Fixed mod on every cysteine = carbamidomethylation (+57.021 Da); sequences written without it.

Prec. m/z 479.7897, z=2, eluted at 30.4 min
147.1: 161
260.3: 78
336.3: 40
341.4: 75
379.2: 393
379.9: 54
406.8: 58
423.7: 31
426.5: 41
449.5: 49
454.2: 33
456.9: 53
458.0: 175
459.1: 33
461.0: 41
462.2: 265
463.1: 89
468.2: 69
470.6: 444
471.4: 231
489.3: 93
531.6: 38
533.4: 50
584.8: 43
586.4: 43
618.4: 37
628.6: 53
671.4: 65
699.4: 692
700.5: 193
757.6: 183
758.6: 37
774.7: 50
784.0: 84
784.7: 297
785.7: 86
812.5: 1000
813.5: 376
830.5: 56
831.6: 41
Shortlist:
* AIRETGAIK | 50%
* AIRETGALK | 50%
Leucine and isoleucine cannot be told apart here.
Labelled peaks (best match): y1 = 147.1, y2 = 260.3, y5 = 489.3, y6 = 618.4, y7 = 774.7, b3 = 341.4, b6 = 628.6, b7 = 699.4, b8 = 812.5, y7-NH3 = 757.6, a7 = 671.4, precursor-H2O++ = 470.6, b7 isotope = 700.5, y7-NH3 isotope = 758.6, b8 isotope = 813.5

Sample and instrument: Sample details: material: root nodule bacteroids. Enzymatic digestion was performed using trypsin. Data were collected with CID fragmentation on LTQ Orbitrap. Fragment masses are of low resolution, good to about 0.5 m/z.